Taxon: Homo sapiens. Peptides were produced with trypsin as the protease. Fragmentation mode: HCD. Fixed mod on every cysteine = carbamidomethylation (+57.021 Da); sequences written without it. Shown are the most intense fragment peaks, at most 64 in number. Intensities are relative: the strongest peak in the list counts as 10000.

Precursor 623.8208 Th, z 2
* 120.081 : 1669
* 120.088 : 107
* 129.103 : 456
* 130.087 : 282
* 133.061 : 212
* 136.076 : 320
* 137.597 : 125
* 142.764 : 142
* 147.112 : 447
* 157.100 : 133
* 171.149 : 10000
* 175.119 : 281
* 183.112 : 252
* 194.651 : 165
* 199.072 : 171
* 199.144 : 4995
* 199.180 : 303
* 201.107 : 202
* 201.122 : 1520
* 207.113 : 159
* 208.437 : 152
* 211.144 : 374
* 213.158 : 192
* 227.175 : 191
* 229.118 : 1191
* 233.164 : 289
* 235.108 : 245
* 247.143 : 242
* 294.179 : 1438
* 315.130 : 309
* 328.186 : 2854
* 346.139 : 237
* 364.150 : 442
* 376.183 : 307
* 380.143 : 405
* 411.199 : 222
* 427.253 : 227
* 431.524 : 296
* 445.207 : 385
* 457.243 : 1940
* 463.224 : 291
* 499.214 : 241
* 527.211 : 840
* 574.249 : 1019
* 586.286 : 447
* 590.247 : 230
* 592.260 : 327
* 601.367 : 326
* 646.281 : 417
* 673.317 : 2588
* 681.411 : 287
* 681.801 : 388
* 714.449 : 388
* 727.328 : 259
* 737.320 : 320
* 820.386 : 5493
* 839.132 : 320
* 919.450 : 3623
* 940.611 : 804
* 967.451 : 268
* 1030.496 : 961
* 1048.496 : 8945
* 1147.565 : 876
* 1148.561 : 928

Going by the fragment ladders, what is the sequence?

Neutral mass 1245.627 Da (precursor m/z 623.8208, 2+).

y series | from C-terminus | start H2O + H+ (19.018):
y1 147.112: +128.094 = K
y2 294.179: +147.067 = F
y3 457.243: +163.064 = Y
y4 586.286: +129.043 = E
y5 673.317: +87.031 = S
y6 820.386: +147.069 = F
y7 919.450: +99.064 = V
y8 1048.496: +129.046 = maybe E
y9 1147.565: +99.069 = V
Taking the last y ion from MH+ leaves 99.07 = V

b ladder (N-terminus first), start = proton (1.007):
b2 199.144: +198.137 = maybe V + V
b3 328.186: +129.042 = maybe E
b4 427.253: +99.067 = V

These steps get as far as VV[gap 129.042]VFSEYFK, leaving the gaps open.

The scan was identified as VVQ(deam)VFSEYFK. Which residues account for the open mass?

129.042 Da is Q(deam), whose residues add up to 129.043.
Whole peptide: calculated 1245.628 Da, measured 1245.627.

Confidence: 0.99
Marked peaks: y1 at 147.11, y2 at 294.18, y3 at 457.24, y4 at 586.29, y5 at 673.32, y6 at 820.39, y7 at 919.45, y8 at 1048.50, y9 at 1147.57, b2 at 199.14, b3 at 328.19, b4 at 427.25, y1-H2O at 129.10, y1-NH3 at 130.09, a2 at 171.15, int(VQ(deam)-CO) at 201.12, int(FS-CO) at 207.11, int(VQ(deam)) at 229.12, int(FS) at 235.11, int(VF) at 247.14, int(FSE-H2O) at 346.14, int(FSE) at 364.15, int(Q(deam)VF) at 376.18, int(SEY) at 380.14, int(FSEY) at 527.21, imm F at 120.08, imm Y at 136.08, y9 M+1 at 1148.56